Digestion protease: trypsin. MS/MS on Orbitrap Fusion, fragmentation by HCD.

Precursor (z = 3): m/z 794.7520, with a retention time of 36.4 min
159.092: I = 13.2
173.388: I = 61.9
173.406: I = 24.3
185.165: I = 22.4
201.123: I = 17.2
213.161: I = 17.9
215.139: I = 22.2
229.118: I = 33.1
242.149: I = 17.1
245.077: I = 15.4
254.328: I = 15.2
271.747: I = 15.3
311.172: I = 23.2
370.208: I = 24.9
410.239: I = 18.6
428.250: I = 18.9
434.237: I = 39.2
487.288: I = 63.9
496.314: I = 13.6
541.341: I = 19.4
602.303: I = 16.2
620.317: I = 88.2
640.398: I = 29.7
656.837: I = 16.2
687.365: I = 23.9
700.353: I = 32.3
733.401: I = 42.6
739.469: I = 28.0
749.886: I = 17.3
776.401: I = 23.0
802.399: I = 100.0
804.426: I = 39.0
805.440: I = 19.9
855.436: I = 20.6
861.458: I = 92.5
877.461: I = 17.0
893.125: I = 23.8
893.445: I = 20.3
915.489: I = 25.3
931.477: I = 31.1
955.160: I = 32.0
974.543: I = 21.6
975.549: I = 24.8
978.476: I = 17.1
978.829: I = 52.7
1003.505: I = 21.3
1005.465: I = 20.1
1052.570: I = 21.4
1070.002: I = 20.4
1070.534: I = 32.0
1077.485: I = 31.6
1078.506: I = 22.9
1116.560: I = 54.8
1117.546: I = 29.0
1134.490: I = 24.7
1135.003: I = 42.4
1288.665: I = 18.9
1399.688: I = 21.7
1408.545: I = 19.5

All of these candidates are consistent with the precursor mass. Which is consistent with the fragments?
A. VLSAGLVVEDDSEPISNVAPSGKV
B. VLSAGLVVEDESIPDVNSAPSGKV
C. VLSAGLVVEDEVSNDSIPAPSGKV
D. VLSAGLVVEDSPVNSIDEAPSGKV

D
Looking at matched b and y ions, we get 8 for A, 9 for B, 8 for C and 13 for D.

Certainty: secure, 99%
Annotation: 802.399 [y8], 487.288 [y5], 1116.560 [y11], 700.353 [y14++], 640.398 [b7], 739.469 [b8], 915.489 [y9], 370.208 [internal PSGK], 687.365 [y7], 311.172 [internal PVN], 185.165 [a2], 1399.688 [y14], 1052.570 [b11-H2O], 541.341 [b6], 428.250 [b5], 410.239 [b5-H2O], 213.161 [b2], 242.149 [internal AGL], 656.837 [y13++]